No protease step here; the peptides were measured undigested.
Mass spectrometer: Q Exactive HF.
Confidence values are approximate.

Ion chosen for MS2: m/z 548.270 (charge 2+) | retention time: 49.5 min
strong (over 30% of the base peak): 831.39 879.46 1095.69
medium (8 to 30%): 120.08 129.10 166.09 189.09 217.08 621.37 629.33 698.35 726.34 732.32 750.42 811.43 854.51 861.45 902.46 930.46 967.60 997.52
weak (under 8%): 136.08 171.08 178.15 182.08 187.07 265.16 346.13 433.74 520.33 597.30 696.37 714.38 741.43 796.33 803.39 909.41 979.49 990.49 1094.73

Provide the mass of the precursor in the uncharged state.
1094.525 Da, from (m/z − 1.00728) × 2.

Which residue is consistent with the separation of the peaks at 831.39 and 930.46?
Subtraction gives 99.07, which matches the residue mass of valine (V) (99.07).

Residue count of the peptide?
9 residues.

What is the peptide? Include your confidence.
SEEETRVVF [99%]

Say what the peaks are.
y1 at 166.09, y2 at 265.16, y4 at 520.33, y5 at 621.37, y6 at 750.42, y7 at 879.46, b2 at 217.08, b3 at 346.13, b6 at 732.32, b7 at 831.39, b8 at 930.46, y7-H2O at 861.45, y8-H2O at 990.49, a2 at 189.09, a7 at 803.39, a8 at 902.46, imm(F) at 120.08

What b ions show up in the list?
b2, b3, b6, b7 and b8.

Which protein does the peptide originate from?
Maternal embryonic leucine zipper kinase (MELK, Q14680), residues 105 to 113.